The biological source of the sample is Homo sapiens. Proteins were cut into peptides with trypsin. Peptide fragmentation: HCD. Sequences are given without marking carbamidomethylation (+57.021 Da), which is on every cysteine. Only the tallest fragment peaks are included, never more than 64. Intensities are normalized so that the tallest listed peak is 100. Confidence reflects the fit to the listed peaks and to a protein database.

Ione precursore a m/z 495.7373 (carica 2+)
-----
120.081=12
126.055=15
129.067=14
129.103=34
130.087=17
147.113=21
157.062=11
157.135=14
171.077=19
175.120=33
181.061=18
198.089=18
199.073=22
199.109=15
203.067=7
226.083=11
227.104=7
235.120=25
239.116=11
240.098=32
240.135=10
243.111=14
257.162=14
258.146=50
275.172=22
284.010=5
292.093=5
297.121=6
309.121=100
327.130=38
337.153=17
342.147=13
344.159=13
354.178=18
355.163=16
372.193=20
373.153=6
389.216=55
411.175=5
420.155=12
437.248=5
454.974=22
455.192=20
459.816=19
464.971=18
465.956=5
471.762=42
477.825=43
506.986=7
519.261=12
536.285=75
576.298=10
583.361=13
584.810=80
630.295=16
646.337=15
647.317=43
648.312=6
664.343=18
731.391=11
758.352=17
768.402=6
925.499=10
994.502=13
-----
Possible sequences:
1. [-17.0265]-QSQQFNQK (confidence 99%)
Elemental formula: C42H63N13O15 | Theoretical neutral mass: 989.4567 Da | Error: +3.4 ppm | From protein: THO complex subunit 2 (THOC2, Q8NI27) | Protein's organism: Homo sapiens | Residues whose order the peaks leave open: Q1-S2
Peak labels:
147.11  y1
275.17  y2
389.22  y3
536.29  y4
664.34  y5
199.07  b2
327.13  b3
455.19  b4
129.10  y1-H2O
130.09  y1-NH3
257.16  y2-H2O
258.15  y2-NH3
372.19  y3-NH3
519.26  y4-NH3
647.32  y5-NH3
181.06  b2-H2O
309.12  b3-H2O
171.08  a2
243.11  int. NQ
344.16  int. SQQ
120.08  imm(F)